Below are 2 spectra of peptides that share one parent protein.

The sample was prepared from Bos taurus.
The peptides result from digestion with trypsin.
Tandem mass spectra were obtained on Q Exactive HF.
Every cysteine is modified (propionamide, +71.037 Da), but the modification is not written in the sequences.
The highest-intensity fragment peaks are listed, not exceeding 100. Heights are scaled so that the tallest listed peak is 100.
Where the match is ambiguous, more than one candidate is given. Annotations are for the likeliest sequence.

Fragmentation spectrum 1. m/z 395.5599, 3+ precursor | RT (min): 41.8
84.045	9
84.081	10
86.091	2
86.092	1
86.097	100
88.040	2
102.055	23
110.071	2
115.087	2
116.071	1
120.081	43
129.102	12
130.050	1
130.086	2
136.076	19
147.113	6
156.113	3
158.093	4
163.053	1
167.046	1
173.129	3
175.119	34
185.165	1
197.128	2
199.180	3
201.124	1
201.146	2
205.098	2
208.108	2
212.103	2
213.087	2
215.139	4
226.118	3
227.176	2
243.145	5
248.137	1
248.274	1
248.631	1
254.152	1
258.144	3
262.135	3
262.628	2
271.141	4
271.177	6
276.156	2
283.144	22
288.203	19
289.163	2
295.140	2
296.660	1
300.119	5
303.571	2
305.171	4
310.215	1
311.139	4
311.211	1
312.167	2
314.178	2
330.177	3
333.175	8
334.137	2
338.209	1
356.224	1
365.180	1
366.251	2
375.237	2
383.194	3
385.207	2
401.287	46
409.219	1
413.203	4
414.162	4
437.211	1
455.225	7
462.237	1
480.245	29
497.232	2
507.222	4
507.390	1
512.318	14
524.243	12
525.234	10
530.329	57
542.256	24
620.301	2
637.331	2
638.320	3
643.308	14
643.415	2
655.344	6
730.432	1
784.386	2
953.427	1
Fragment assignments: E-H2O immonium at 84.05 | K-NH3 immonium at 84.08 | L/I immonium at 86.10 | D immonium at 88.04 | E immonium at 102.06 | y1-NH3 at 158.09 | int. SL-CO at 173.13 | y1 at 175.12 | int. LI-CO at 199.18 | int. SL at 201.12 | y3²⁺ at 201.15 | int. NP at 212.10 | int. PD at 213.09 | b2-NH3 at 226.12 | int. LI at 227.18 | b2 at 243.15 | b5-H2O²⁺ at 262.63 | y2-NH3 at 271.18 | y2 at 288.20 | int. PDS at 300.12 | y3 at 401.29 | int. PDSL at 413.20 | int. NPDS at 414.16 | b4-H2O at 437.21 | b4 at 455.23 | y4-H2O at 512.32 | b5-H2O at 524.24 | b5-NH3 at 525.23 | y4 at 530.33 | b5 at 542.26 | b6-H2O at 637.33 | b6-NH3 at 638.32 | y5 at 643.42 | b6 at 655.34 | b7 at 784.39
ID: KNPDSLELIR
ID confidence: near certain

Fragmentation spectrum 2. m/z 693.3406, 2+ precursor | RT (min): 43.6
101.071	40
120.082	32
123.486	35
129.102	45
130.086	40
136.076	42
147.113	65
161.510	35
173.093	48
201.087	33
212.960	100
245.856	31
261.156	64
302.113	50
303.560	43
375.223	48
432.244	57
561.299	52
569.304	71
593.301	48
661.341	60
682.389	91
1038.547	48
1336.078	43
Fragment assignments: Q immonium at 101.07 | y1-H2O at 129.10 | y1-NH3 at 130.09 | y1 at 147.11 | a2 at 173.09 | b2 at 201.09 | y3 at 375.22 | y4 at 432.24 | y10-CH4SO²⁺ at 561.30 | y5 at 569.30 | y10²⁺ at 593.30 | precursor-CH4SO²⁺ at 661.34 | y6 at 682.39 | y9 at 1038.55
ID: AEM[Oxidation]DQILHGLDK
ID confidence: near certain

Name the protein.
Argininosuccinate lyase (ASL, Q3SZJ0).

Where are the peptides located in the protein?
AEMDQILHGLDK (58-69), KNPDSLELIR (288-297).

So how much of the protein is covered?
22 out of 473 residues (5%).